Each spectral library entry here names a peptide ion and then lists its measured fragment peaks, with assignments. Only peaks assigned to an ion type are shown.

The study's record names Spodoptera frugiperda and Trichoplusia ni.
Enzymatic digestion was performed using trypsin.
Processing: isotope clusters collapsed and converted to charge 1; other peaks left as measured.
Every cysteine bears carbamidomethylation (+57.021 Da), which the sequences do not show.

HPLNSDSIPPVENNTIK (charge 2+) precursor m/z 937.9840
110.072	18	immonium H
129.102	12	y1-H2O
130.086	7	y1-NH3
147.113	16	y1
169.133	6	internal PV-CO
183.149	8	internal PL-CO
197.129	6	internal PV
211.145	5	internal PL
235.119	85	b2
244.093	6	internal EN
260.197	9	y2
294.181	6	internal PPV
325.187	6	internal PLN
330.192	39	b3-H2O
343.161	5	internal VEN
361.245	7	y3
423.223	12	internal PPVE
527.249	7	internal PLNSD
537.268	7	internal PPVEN
589.330	12	y5
614.279	5	internal PLNSDS
646.293	10	b6-H2O
651.307	10	internal PPVENN
718.375	8	y6
733.325	7	b7-H2O
836.429	12	a8
846.411	48	b8-H2O
864.424	30	b8
914.494	10	y8
993.537	5	y9-H2O
994.526	17	y9-NH3
1011.546	100	y9
1139.586	10	b11-H2O
1211.661	6	y11
1268.627	7	b12-H2O
1527.769	5	y14
1640.857	4	y15
Confidence: almost certain

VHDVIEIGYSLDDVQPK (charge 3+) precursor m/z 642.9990
110.072	29	immonium H
129.102	30	y1-H2O
130.087	12	y1-NH3
136.076	100	immonium Y
147.113	25	y1
226.155	8	y2-H2O
237.135	14	b2
244.166	47	y2
352.162	27	b3
354.215	7	y3-H2O
355.197	13	y3-NH3
471.294	9	y4
564.317	16	b5
586.323	9	y5
693.357	35	b6
701.347	28	y6
806.444	8	b7
814.432	12	y7
863.465	16	b8
901.460	25	y8
Confidence: almost certain

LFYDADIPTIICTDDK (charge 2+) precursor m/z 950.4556
120.081	59	immonium F
129.102	4	y1-H2O
136.076	45	immonium Y
147.113	5	y1
181.097	10	internal PT-H2O
187.071	5	internal DA
199.108	12	internal PT
227.175	5	internal II
229.118	5	internal DI
233.165	87	a2
251.102	7	internal YD-CO
261.160	62	b2
262.139	17	y2
279.097	33	internal YD
283.145	15	internal FY-CO
294.181	21	internal IPT-H2O
300.155	16	internal ADI
302.098	19	internal DAD
311.139	9	internal FY
312.191	29	internal IPT
350.134	17	internal YDA
377.113	5	internal CTD
377.166	8	y3
415.182	11	internal DADI
424.224	5	b3
425.275	17	internal IPTI
426.165	19	internal FYD
465.161	41	internal YDAD
478.214	16	y4
492.139	9	internal CTDD
497.204	5	internal FYDA
539.248	6	b4
585.306	5	internal PTIIC
620.233	4	y5-H2O
621.220	6	y5-NH3
638.244	53	y5
725.312	10	b6
751.327	35	y6
864.411	10	y7
965.459	6	y8
1044.500	10	y9-H2O
1062.511	100	y9
1175.596	11	y10
1290.623	8	y11
1361.660	5	y12
1476.686	5	y13
Confidence: almost certain

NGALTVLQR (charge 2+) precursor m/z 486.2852
144.077	18	a2
158.093	9	y1-NH3
172.072	75	b2
175.119	60	y1
215.114	12	a3
225.099	12	b3-H2O
226.082	31	b3-NH3
242.150	13	internal GAL
243.109	75	b3
286.151	16	y2-NH3
303.177	15	y2
399.236	12	y3-NH3
416.260	32	y3
515.331	37	y4
616.378	100	y5
729.462	79	y6
800.499	13	y7
Confidence: almost certain